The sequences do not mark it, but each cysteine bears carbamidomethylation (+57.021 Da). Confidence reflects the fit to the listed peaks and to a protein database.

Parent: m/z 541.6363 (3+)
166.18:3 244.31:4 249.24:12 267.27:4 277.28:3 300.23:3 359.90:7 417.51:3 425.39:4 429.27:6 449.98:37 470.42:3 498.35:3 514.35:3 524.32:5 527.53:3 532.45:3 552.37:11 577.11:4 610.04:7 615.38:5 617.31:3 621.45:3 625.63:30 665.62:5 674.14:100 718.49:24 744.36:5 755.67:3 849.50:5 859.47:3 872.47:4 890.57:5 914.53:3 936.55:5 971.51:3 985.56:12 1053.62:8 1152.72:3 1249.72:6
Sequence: LYPPVYTLFREPK
Est. probability: 99%
Also possible: none
Mods: none
Formula: C80H119N17O19
Calculated monoisotopic mass: 1621.8868 Da
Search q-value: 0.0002
Measured neutral mass: 1621.887 Da
Marked peaks: 244.31 y2+, 890.57 y7+, 1053.62 y8+, 527.53 y8++, 1152.72 y9+, 577.11 y9++, 1249.72 y10+, 625.63 y10++, 674.14 y11++, 449.98 y11+++, 755.67 y12++, 277.28 b2+, 552.37 b5-H2O+, 249.24 a2+

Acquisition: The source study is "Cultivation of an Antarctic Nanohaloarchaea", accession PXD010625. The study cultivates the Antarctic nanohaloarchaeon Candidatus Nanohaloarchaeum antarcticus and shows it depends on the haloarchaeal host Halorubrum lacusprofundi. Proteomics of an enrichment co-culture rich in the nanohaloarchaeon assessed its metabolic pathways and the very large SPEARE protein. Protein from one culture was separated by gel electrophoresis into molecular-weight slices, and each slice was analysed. Conditions of this sample: run type: fraction series; organism: Candidatus Nanohaloarchaeum antarcticus with Halorubrum lacusprofundi (enrichment co-culture); material: cells (whole cell protein extract); extract: SDS-PAGE gel slice, in-gel trypsin digest; fraction: gel slice 52-95 kDa. Protease used: trypsin. These spectra were measured on Orbitrap Fusion Lumos. Fragments were measured at unit resolution, so match them within 0.5 m/z.